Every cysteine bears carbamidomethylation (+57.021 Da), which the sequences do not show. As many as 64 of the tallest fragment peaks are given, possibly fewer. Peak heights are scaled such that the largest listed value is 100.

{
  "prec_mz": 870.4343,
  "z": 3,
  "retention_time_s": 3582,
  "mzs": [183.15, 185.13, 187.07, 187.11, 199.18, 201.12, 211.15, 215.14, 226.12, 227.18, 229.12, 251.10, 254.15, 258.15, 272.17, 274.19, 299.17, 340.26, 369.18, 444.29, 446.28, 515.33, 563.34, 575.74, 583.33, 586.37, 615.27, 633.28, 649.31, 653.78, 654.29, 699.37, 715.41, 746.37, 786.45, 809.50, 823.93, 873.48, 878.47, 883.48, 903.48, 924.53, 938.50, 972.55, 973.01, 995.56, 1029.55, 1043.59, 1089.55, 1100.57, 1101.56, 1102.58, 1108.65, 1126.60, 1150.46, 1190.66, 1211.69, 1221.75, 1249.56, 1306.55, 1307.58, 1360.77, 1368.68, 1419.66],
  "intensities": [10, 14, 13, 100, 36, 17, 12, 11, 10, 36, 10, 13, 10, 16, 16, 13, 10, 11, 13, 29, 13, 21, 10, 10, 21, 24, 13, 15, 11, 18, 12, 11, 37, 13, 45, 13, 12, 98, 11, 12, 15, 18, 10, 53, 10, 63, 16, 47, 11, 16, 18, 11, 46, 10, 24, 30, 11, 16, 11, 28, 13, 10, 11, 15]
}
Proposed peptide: DVDGDKDGYGGAVGLFAVSAEAAGLVR
Probability: 0.99
Mods: none
Molecular formula: C113H177N31O40
Calculated mass: 2608.2769 Da
Bond coverage: 13 of 26
Protein: Acyl-CoA dehydrogenase (FRAAL0379, Q0RTP3)
Protein positions: 215-241
Order taken from the database: D1-A12, G24-L25, V26-R27
Marked peaks: 187.11 a2, 258.15 AVS internal, 274.19 y2, 444.29 y4, 515.33 y5, 575.74 b12++, 586.37 y6, 653.78 b14++, 715.41 y7, 786.45 y8, 873.48 y9, 972.55 y10, 1043.59 y11, 1150.46 b12, 1190.66 y12, 1306.55 b14, 1360.77 y14, 1419.66 b15

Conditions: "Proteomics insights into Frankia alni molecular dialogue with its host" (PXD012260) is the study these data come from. Material from Frankia alni ACN14a was analysed. Experimental condition: strain: ACN14a. Peptides were produced with trypsin as the protease. Acquired on Q Exactive.